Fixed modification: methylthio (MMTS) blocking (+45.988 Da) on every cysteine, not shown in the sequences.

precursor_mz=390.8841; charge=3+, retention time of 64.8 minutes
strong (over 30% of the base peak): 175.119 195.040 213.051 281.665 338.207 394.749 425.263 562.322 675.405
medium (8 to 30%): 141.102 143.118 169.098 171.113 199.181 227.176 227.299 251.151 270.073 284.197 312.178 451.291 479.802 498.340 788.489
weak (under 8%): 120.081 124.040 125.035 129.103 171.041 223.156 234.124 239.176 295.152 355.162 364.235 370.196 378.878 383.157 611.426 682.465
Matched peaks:
y1: 175.119
y2: 312.178
y3: 425.263
y4: 562.322
y4++: 281.665
y5: 675.405
y5++: 338.207
y6: 788.489
y6++: 394.749
y7++: 451.291
y8++: 479.802
b2: 213.051
b3: 270.073
b4: 383.157
y2-NH3: 295.152
b2-H2O: 195.040
a4: 355.162
int(GL-CO): 143.118
int(GL): 171.113
int(LL-CO): 199.181
int(LH-CO): 223.156
int(LL): 227.176
int(LH): 251.151
int(GLL): 284.197
int(LLH): 364.235
Sequence: DN(-nh3)GLLLHIHR
How sure: 75%
Neutral mass: 1169.630 Da

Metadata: Taxonomy: Arabidopsis thaliana. Sample details: strain: Col-0; material: seedlings, 7-day-old; extract: streptavidin pull-down of biotinylated proteins, on-bead trypsin digest. For digestion, trypsin was used. Measured on Orbitrap Exploris 480 (HCD).